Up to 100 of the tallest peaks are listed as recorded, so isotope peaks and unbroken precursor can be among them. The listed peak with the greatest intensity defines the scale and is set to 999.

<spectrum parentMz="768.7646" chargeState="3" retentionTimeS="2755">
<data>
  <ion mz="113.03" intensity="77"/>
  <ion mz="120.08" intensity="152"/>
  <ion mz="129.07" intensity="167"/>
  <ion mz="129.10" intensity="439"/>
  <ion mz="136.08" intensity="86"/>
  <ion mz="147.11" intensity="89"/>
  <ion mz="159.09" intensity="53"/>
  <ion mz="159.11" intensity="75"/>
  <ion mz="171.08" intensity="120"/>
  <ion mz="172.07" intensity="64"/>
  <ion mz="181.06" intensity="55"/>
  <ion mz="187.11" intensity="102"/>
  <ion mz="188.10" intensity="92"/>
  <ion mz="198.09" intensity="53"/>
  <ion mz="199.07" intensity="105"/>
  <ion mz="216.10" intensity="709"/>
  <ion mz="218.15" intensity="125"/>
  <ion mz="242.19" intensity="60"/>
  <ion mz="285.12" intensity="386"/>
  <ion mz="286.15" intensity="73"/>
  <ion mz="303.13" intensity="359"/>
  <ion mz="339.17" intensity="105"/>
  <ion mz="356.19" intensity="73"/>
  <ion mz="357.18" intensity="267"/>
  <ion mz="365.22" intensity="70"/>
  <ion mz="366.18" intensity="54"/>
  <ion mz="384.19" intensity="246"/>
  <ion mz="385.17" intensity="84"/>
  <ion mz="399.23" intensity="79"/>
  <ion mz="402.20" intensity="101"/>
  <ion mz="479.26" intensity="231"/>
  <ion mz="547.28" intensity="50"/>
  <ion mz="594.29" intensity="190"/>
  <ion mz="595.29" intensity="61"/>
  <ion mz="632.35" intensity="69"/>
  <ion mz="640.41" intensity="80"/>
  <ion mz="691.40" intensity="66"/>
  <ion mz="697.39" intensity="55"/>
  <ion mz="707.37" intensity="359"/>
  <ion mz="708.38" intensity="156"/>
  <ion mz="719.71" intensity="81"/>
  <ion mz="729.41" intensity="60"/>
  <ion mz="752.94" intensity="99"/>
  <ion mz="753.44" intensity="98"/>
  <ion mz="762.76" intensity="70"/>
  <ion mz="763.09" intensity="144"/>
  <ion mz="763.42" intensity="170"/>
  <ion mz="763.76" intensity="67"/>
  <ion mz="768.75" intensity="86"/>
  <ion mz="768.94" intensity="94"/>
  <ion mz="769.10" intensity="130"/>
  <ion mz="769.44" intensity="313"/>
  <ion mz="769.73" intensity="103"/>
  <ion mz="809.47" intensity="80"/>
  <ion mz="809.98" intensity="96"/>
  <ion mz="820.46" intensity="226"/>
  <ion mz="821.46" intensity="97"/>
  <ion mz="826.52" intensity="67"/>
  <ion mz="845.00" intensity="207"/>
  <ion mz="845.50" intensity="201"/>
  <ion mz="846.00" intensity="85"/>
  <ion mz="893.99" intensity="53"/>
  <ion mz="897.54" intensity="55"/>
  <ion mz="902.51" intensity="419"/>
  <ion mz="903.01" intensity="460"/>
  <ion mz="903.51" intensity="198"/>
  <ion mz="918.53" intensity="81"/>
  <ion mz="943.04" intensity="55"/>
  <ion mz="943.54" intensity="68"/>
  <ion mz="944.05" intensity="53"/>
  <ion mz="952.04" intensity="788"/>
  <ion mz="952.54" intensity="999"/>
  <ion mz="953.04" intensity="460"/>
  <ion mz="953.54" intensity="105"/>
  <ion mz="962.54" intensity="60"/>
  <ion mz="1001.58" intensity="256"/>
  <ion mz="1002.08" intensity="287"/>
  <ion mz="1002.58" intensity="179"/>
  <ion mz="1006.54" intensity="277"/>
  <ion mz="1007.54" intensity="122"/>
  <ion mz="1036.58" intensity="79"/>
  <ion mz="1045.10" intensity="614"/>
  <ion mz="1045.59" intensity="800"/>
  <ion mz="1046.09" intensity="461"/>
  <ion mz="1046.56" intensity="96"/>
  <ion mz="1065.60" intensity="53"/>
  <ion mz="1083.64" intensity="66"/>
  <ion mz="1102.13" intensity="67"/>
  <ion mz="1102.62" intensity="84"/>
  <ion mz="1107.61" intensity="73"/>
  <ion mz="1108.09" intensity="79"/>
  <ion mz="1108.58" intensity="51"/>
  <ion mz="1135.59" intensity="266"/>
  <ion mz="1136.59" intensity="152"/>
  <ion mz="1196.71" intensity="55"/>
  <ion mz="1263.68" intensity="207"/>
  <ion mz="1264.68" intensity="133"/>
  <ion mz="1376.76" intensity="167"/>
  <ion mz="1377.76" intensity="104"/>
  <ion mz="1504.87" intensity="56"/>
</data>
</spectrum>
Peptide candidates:
#1 TNSVVDALKLKEWILDNFAK [0.99]
Modifications: none
Calculated mass: 2303.2525 Da
Protein match: 3-hydroxy-3-methylglutaryl coenzyme A reductase (hmgA, Q6M131)
Order taken from the database: T1-N2
Matched peaks: y_1 147.11, y_2 218.15, y_3 365.22, y_4 479.26, y_5 594.29, y_6 707.37, y_7 820.46, y_8 1006.54, y_9 1135.59, y_10 1263.68, y_10^2+ 632.35, y_11 1376.76, y_12 1504.87, y_12^2+ 752.94, y_13^2+ 809.47, y_14^2+ 845.00, y_15^2+ 902.51, y_16^2+ 952.04, y_17^2+ 1001.58, y_18^2+ 1045.10, b_2 216.10, b_3 303.13, b_4 402.20, y_1-H2O 129.10, y_15-NH3^2+ 893.99, y_16-H2O^2+ 943.04, y_18-NH3^2+ 1036.58, b_2-H2O 198.09, b_2-NH3 199.07, b_3-H2O 285.12, b_4-H2O 384.19, a_2 188.10, precursor-H2O^3+ 762.76, precursor-NH3^3+ 763.09, int(SV-CO) 159.11, int(SV) 187.11, int(LK) 242.19, int(VDAL) 399.23, immonium F 120.08, immonium W 159.09, y_5 isotope 595.29, y_6 isotope 708.38, y_12^2+ isotope 753.44, precursor-NH3^3+ isotope 763.42, precursor-NH3^3+ 2nd isotope 763.76, y_13^2+ isotope 809.98, y_7 isotope 821.46, y_14^2+ isotope 845.50, y_14^2+ 2nd isotope 846.00, y_15^2+ isotope 903.01, y_15^2+ 2nd isotope 903.51, y_16-H2O^2+ isotope 943.54, y_16-H2O^2+ 2nd isotope 944.05, y_16^2+ isotope 952.54, y_16^2+ 2nd isotope 953.04, y_16^2+ 3rd isotope 953.54, y_17^2+ isotope 1002.08, y_17^2+ 2nd isotope 1002.58, y_8 isotope 1007.54, y_18^2+ isotope 1045.59, y_18^2+ 2nd isotope 1046.09, y_9 isotope 1136.59, y_10 isotope 1264.68, y_11 isotope 1377.76

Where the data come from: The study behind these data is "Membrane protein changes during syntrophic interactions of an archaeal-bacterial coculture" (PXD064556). Organisms in this study: Nitratidesulfovibrio vulgaris str. Hildenborough and Methanococcus maripaludis S2. Sample details: material: whole cells; medium: CCMA medium, anaerobic, 37 °C; time: stationary phase. Enzyme used for proteolysis: trypsin. MS2 spectra: HCD, acquired on Orbitrap Exploris 480.